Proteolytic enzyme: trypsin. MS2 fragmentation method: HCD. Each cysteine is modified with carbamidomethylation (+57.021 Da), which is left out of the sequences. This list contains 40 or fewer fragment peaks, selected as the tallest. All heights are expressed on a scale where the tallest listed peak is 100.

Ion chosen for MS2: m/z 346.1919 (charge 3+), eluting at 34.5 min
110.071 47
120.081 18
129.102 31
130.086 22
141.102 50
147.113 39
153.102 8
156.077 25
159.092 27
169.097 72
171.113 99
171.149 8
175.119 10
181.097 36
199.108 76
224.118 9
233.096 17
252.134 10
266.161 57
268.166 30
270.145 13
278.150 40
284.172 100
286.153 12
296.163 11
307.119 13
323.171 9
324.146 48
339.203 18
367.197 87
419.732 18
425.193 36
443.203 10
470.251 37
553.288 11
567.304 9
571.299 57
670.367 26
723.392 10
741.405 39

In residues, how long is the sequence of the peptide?
It contains 9 residues.

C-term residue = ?
K = lysine.

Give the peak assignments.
{"147.11": "y1 +K", "284.17": "y2 +H", "470.25": "y3 +W", "571.30": "y4 +T", "286.15": "y4++", "670.37": "y5 +V", "741.41": "y6 +A", "419.73": "y7++ +P", "199.11": "b2 +PT", "296.16": "b3 +P", "367.20": "b4 +A", "129.10": "y1-H2O", "130.09": "y1-NH3", "266.16": "y2-H2O", "553.29": "y4-H2O", "723.39": "y6-H2O", "181.10": "b2-H2O", "278.15": "b3-H2O", "171.11": "a2", "268.17": "a3", "339.20": "a4", "141.10": "internal-PA-CO", "169.10": "internal-PA", "252.13": "internal-TPA-H2O", "270.15": "internal-TPA", "324.15": "internal-WH", "425.19": "internal-TWH", "110.07": "Imm-H", "159.09": "Imm-W"}

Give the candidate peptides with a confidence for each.
PTPAVTWHK
Match probability: 0.99
Lower-ranked matches: none found

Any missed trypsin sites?
None were missed.

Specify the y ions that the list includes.
y1, y2, y3, y4, y5, y6 and y7.

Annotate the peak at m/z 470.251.
The signal at m/z 470.251 is annotated y3: the last 3 residues (WHK), charge 1+.